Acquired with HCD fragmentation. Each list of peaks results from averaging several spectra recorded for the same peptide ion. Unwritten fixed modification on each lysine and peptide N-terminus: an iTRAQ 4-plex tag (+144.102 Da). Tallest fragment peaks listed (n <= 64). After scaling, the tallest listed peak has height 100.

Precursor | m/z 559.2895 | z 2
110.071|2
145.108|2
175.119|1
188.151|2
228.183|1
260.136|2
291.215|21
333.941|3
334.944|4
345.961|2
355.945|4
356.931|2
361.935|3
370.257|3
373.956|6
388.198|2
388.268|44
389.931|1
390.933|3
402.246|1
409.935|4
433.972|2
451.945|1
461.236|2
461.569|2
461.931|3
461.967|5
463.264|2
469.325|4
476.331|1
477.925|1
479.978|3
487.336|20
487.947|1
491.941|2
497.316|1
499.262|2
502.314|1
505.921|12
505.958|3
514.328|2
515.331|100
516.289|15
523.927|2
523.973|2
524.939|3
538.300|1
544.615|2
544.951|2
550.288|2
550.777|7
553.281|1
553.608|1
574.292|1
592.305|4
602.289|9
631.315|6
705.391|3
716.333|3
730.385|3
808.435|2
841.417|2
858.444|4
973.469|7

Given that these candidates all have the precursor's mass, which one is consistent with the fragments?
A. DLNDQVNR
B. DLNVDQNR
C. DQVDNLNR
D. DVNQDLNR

Answer C: DQVDNLNR.

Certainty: firm
Peak annotations:
- y1, 175.119
- y3, 402.246
- y4, 516.289
- y5, 631.315
- y6, 730.385
- y7, 858.444
- b1, 260.136
- b2, 388.198
- b4, 602.289
- b5, 716.333
- y4-NH3, 499.262
- y7-NH3, 841.417
- a4, 574.292
- prec-H2O++, 550.288
- prec-NH3++, 550.777
- whole tag, 145.108